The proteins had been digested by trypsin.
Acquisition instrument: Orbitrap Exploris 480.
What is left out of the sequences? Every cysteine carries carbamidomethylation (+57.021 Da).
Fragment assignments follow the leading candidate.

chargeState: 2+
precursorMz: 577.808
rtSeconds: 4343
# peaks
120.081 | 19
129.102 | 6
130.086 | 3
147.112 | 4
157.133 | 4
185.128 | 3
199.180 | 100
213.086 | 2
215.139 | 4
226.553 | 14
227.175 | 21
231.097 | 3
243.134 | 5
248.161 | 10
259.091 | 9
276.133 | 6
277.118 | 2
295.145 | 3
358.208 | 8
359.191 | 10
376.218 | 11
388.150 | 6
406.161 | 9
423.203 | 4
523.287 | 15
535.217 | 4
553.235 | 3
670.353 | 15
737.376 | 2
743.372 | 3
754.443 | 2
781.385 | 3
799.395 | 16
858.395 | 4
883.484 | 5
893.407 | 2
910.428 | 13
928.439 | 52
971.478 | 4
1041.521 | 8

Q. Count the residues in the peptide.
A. Residues: 9.

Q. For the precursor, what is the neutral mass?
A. (m/z − 1.00728) × 2 = 1153.601 Da.

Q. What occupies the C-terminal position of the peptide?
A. The residue is lysine (K).

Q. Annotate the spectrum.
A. 147.112 [y1 +K]; 248.161 [y2 +T]; 376.218 [y3 +Q]; 523.287 [y4 +F]; 670.353 [y5 +F]; 799.395 [y6 +E]; 928.439 [y7 +E]; 1041.521 [y8 +I]; 227.175 [b2 +LI]; 129.102 [y1-H2O]; 130.086 [y1-NH3]; 358.208 [y3-H2O]; 359.191 [y3-NH3]; 781.385 [y6-H2O]; 910.428 [y7-H2O]; 199.180 [a2]; 215.139 [IE-CO internal]; 231.097 [EE-CO internal]; 243.134 [IE internal]; 259.091 [EE internal]; 276.133 [FQ internal]; 277.118 [EF internal]; 295.145 [FF internal]; 388.150 [EEF-H2O internal]; 406.161 [EEF internal]; 423.203 [FFQ internal]; 120.081 [Imm-F]

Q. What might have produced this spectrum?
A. LIEEFFQTK
Certainty: 99%

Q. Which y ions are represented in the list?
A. y1, y2, y3, y4, y5, y6, y7 and y8.